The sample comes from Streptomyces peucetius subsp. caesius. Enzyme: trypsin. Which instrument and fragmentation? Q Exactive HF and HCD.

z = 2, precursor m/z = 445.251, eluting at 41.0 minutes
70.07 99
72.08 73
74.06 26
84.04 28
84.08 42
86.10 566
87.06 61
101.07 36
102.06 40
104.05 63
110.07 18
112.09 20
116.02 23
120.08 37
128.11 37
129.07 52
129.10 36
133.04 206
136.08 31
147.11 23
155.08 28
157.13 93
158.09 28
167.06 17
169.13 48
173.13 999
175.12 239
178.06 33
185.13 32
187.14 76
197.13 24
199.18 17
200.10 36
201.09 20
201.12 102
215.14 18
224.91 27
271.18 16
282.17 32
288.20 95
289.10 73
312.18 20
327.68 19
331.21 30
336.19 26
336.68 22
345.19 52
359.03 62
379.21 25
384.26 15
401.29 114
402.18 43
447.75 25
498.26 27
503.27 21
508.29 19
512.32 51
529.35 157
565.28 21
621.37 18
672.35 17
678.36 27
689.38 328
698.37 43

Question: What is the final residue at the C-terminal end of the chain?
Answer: R = arginine.

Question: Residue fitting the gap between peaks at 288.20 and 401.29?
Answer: A residue mass of 113.08, that of leucine or isoleucine (L/I), matches the observed gap of 113.09.

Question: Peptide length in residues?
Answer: The peptide has 7 residues.

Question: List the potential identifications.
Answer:
#1 SLC(+57.02)QLLR - secure, 99%

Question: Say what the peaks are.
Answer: 84.04 (immonium Q-NH3), 86.10 (immonium L/I), 101.07 (immonium Q), 112.09 (immonium R-NH3), 133.04 (immonium C(cam)), 158.09 (y1-NH3+), 173.13 (a2+), 175.12 (y1+), 201.12 (b2+), 271.18 (y2-NH3+), 288.20 (y2+), 289.10 (C(+57.02)Q internal), 336.68 (y5-NH3++), 345.19 (y5++), 384.26 (y3-NH3+), 401.29 (y3+), 402.18 (LC(+57.02)Q internal), 512.32 (y4-NH3+), 529.35 (y4+), 672.35 (y5-NH3+), 689.38 (y5+)

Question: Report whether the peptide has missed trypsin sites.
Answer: No missed cleavages.

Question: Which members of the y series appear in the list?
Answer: y1, y2, y3, y4 and y5.

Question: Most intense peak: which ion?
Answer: The ion at m/z 173.13 is a2+, corresponding to the first 2 residues (SL), charge 1+, minus CO.

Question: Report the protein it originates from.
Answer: Response regulator transcription factor (OGH68_16910, A0ABY6IAX4), residues 60 to 66.